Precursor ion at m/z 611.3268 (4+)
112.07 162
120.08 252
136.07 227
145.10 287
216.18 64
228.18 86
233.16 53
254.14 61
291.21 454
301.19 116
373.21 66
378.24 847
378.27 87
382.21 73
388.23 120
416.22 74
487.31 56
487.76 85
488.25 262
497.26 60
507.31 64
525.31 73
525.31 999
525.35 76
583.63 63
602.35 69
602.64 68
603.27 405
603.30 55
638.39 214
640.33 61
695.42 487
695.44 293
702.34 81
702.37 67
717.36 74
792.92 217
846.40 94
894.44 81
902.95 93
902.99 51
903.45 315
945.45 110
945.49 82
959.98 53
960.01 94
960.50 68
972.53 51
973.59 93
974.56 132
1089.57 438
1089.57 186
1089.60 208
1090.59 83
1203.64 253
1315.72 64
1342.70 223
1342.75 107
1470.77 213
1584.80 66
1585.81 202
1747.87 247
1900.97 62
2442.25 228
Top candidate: [iTRAQ4plex]-VEDDVK[iTRAQ4plex]DPRQNYGLFSK[iTRAQ4plex]
Probability: 0.99
Next best: nothing close
Elemental formula: C100[13C]9H172N27[15N]3O33
Theoretical neutral mass: 2441.2916 Da
Matched intensity: 56%
Cleavages seen: 14 of 16
Measured neutral mass: 2441.278 Da
Peak labels:
112.07 162 ?
120.08 252 ?
136.07 227 ?
145.10 287 ?
216.18 64 a1
228.18 86 ?
233.16 53 ?
254.14 61 ?
291.21 454 y1
301.19 116 ?
373.21 66 b2
378.24 847 y2
378.27 87 ?
382.21 73 ?
388.23 120 internal K[iTRAQ4plex]D
416.22 74 ?
487.31 56 ?
487.76 85 b6^2
488.25 262 b3
497.26 60 ?
507.31 64 y3-18
525.31 73 ?
525.31 999 y3
525.35 76 ?
583.63 63 ?
602.35 69 ?
602.64 68 ?
603.27 405 b4
603.30 55 ?
638.39 214 y4
640.33 61 ?
695.42 487 y5
695.44 293 ?
702.34 81 b5
702.37 67 ?
717.36 74 ?
792.92 217 b11^2
846.40 94 ?
894.44 81 b13-17^2
902.95 93 b13^2
902.99 51 ?
903.45 315 ?
945.45 110 ?
945.49 82 ?
959.98 53 ?
960.01 94 ?
960.50 68 ?
972.53 51 y7
973.59 93 ?
974.56 132 b6
1089.57 438 b7
1089.57 186 ?
1089.60 208 ?
1090.59 83 ?
1203.64 253 ?
1315.72 64 ?
1342.70 223 b9
1342.75 107 ?
1470.77 213 b10
1584.80 66 b11
1585.81 202 ?
1747.87 247 b12
1900.97 62 b14-17
2442.25 228 ?

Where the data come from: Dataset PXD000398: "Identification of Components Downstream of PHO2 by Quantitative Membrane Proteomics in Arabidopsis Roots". Sample organism: Arabidopsis thaliana. The sample: material: root; fraction: SCX fraction 48. Proteolysis: trypsin. Mass spectrometer used: TripleTOF 5600.